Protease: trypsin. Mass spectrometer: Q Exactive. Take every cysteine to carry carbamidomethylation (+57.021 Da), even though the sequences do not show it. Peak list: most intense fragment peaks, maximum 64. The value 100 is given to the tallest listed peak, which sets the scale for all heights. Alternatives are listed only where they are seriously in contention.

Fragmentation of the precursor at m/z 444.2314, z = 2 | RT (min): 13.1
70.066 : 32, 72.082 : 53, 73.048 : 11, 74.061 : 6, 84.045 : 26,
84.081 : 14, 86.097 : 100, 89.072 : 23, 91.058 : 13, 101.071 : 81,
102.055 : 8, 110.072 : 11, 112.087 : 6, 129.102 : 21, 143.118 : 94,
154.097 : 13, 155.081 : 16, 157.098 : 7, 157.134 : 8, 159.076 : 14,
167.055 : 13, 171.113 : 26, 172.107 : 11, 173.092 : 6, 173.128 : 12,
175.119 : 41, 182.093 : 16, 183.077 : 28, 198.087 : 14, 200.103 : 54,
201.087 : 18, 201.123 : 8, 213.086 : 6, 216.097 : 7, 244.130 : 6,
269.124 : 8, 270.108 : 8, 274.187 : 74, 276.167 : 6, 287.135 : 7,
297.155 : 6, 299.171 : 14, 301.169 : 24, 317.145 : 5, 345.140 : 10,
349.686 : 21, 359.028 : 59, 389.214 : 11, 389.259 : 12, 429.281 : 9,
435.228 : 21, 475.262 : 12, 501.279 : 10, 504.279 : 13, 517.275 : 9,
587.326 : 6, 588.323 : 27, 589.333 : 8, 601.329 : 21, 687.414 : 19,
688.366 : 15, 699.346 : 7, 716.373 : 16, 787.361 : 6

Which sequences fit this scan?
QASPDLTR (very strong, 99%)

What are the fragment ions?
immonium P: 70.07
immonium T: 74.06
immonium Q-NH3: 84.05
immonium L/I: 86.10
a1: 101.07
immonium R-NH3: 112.09
a2: 172.11
y1: 175.12
b2-H2O: 182.09
b2-NH3: 183.08
b2: 200.10
y4-NH3 2+: 244.13
b3-H2O: 269.12
b3-NH3: 270.11
y2: 276.17
b3: 287.14
y5 2+: 301.17
prec-H2O 2+: 435.23
y4: 504.28
y5: 601.33
y6: 688.37

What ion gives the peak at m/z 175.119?
At m/z 175.119 the ion is y1, which denotes the last residue (R), charge 1+.